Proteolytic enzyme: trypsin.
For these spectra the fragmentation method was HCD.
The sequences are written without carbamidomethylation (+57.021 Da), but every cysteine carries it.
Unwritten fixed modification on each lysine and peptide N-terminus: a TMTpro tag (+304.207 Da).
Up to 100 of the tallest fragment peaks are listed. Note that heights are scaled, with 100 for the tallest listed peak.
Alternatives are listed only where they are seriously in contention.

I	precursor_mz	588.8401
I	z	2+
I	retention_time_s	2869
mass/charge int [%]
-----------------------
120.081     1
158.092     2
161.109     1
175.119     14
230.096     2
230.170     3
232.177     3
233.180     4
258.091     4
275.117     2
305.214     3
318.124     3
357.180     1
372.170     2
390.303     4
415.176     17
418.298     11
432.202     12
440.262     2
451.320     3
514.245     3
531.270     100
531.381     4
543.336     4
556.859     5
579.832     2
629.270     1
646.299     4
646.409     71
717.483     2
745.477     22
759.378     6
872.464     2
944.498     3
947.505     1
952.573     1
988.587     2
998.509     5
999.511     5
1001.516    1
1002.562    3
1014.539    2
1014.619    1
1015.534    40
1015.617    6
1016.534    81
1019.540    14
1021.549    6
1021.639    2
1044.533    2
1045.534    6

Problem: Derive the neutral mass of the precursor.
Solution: The value is 1175.666 Da, the product of (m/z − 1.00728) and 2.

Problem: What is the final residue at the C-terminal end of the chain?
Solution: Arginine, written R.

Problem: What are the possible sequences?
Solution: LLDVPCR
How sure: 0.98

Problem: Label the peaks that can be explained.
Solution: 175.119 y1 | 432.202 y3 | 531.270 y4 | 646.299 y5 | 759.378 y6 | 418.298 b1 | 531.381 b2 | 646.409 b3 | 745.477 b4 | 1002.562 b6 | 158.092 y1-NH3 | 318.124 y2-NH3 | 415.176 y3-NH3 | 514.245 y4-NH3 | 629.270 y5-NH3 | 390.303 a1 | 717.483 a4 | 579.832 parent-H2O 2+ | 230.096 int PC-CO | 258.091 int PC | 305.214 intact tag

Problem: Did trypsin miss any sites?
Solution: No missed sites.

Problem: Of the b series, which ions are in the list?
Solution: b1, b2, b3, b4 and b6.

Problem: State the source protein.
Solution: Glycogen debranching enzyme (Agl, F8VPN4), residues 1063 to 1069.